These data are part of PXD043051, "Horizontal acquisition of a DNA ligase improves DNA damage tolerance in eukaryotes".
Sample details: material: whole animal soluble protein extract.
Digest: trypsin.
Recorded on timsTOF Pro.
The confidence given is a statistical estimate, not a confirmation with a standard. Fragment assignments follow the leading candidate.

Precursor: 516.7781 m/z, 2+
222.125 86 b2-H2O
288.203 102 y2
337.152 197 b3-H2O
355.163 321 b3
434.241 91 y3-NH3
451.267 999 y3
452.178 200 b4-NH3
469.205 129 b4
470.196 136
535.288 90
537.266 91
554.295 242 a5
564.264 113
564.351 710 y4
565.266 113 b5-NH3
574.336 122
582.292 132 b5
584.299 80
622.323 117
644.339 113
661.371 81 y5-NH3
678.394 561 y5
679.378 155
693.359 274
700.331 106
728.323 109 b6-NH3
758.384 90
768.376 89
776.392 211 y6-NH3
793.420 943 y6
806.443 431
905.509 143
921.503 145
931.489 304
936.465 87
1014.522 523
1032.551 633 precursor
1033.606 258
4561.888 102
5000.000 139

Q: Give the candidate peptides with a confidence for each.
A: (-17.03)-QKDNLYIR
Confidence: 0.99

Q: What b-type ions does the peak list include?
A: b3, b4 and b5.

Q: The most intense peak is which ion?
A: The peak at m/z 451.267 is assigned to y3, which represents the last 3 residues (YIR), charge 1+.